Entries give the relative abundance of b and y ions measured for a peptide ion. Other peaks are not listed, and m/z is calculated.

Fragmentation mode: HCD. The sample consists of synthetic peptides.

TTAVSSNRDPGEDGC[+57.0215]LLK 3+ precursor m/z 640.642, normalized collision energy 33
147.113 40 y1
203.103 43 b2
260.197 27 y2
274.140 23 b3
353.184 7 y6 2+
373.208 8 b4
373.281 9 y3
494.742 2 y9 2+
533.312 5 y4
590.333 29 y5
687.328 4 y12 2+
705.360 10 y6
730.844 22 y13 2+
774.360 100 y14 2+
823.894 50 y15 2+
859.412 71 y16 2+
891.424 6 y8
909.936 3 y17 2+
932.443 3 b9
988.477 37 y9
1103.504 2 y10
1373.648 3 y12

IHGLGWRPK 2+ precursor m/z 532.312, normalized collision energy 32
147.113 6 y1
244.166 3 y2
251.150 56 b2
308.172 13 b3
400.267 2 y3
407.240 1 y7 2+
410.732 1 b7 2+
421.256 3 b4
459.259 1 b8 2+
475.770 91 y8 2+
478.277 1 b5
586.346 2 y4
643.367 16 y5
664.357 1 b6
756.452 11 y6
813.473 100 y7
820.458 2 b7
950.532 2 y8

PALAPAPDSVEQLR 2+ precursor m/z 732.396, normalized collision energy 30
169.097 36 b2
175.119 8 y1
282.181 56 b3
353.218 38 b4
450.271 3 b5
472.246 9 y8 2+
507.764 2 y9 2+
521.308 3 b6
556.291 14 y10 2+
591.809 6 y11 2+
731.405 8 y6
733.388 10 b8
943.484 21 y8
1014.521 4 y9
1111.574 100 y10
1182.611 14 y11
1295.695 5 y12

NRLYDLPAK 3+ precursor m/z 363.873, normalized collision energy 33
147.113 72 y1
158.105 16 y3 2+
218.150 47 y2
271.151 52 b2
315.203 85 y3
384.235 35 b3
428.287 11 y4
543.314 8 y5
547.299 12 b4
662.326 100 b5